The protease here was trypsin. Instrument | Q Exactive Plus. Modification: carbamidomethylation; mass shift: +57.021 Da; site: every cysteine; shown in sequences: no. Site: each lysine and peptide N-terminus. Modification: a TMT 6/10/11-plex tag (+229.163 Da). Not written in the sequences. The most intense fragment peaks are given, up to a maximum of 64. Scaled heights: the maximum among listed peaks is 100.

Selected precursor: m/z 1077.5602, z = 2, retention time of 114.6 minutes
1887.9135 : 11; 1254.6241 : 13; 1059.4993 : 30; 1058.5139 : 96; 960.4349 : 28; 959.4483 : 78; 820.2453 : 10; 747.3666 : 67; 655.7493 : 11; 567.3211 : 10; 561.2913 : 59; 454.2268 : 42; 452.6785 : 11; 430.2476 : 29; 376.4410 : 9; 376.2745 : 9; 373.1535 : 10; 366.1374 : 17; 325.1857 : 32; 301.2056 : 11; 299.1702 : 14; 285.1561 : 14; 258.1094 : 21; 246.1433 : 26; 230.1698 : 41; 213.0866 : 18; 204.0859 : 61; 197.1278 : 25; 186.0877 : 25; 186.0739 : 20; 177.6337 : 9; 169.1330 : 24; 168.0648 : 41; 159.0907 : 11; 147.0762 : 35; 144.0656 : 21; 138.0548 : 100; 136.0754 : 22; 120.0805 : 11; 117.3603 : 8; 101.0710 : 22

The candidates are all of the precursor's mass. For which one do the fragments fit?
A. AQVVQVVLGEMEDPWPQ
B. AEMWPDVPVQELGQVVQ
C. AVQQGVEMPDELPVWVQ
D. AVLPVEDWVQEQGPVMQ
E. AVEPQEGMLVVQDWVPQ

Option B.

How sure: 99%
Labelled peaks:
  1058.5139 b7
  959.4483 b6
  747.3666 b4
  561.2913 b3
  454.2268 int PVQE
  230.1698 intact tag
  147.0762 y1
  325.1857 int PVQ
  430.2476 b2
  246.1433 y2
  101.0710 Q immonium
  285.1561 int GQV
  299.1702 int LGQ
  1254.6241 b9
  301.2056 b1
  159.0907 W immonium